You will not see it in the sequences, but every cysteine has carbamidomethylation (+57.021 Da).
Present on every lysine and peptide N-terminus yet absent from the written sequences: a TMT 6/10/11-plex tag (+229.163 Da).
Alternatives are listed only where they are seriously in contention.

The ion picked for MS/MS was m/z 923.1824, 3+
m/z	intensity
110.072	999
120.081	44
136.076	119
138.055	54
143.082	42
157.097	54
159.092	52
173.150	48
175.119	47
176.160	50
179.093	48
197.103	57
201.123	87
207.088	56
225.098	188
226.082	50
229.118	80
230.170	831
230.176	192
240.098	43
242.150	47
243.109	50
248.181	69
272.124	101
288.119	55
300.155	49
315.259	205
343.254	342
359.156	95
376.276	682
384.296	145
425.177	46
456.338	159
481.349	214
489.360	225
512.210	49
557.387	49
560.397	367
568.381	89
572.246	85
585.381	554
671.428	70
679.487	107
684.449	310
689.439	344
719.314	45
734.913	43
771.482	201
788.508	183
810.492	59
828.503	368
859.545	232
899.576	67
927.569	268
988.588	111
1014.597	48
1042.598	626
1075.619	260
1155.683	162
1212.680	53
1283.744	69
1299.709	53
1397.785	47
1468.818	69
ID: ILEVSGVDLQNASHSEAVEAIK, almost certain
Molecular formula: C115[13C]8H205N29[15N]2O40 | Calculated mass: 2766.5169 Da | Precursor error: +3.1 ppm | Share of listed intensity explained: 85% | Protein: InaD-like protein (PATJ, Q8NI35) | Protein positions: 1125-1146 | Protein's organism: Homo sapiens
Peak labels: 110.07 H immonium | 230.17 cleaved tag | 376.28 y1 | 1042.60 b8 | 585.38 b3 | 828.50 b6 | 560.40 y3 | 689.44 y4 | 343.25 b1 | 684.45 b4 | 927.57 b7 | 1075.62 y8 | 859.55 y6 | 489.36 y2 | 315.26 a1 | 771.48 b5 | 225.10 int SH | 788.51 y5 | 1155.68 b9 | 456.34 b2 | 988.59 y7 | 272.12 int GVD | 359.16 int SGVD | 201.12 int EV-CO | 229.12 int EV | 671.43 y4-H2O | 1468.82 b12 | 1283.74 b10 | 899.58 a7 | 810.49 b6-H2O | 197.10 int SH-CO | 207.09 int SH-H2O | 288.12 int SEA | 157.10 int GV | 1299.71 y10 | 1212.68 y9 | 243.11 int QN | 300.16 int EAV | 557.39 a3 | 1014.60 a8 | 1397.79 b11 | 242.15 int LQ | 425.18 int HSEA

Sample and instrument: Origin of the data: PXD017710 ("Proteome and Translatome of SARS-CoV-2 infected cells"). The biological source of the sample is Homo sapiens. Sample details: run type: fraction series; material: cells; fraction: 4. Proteins were digested with trypsin. Acquisition details: instrument Q Exactive HF, fragmentation HCD.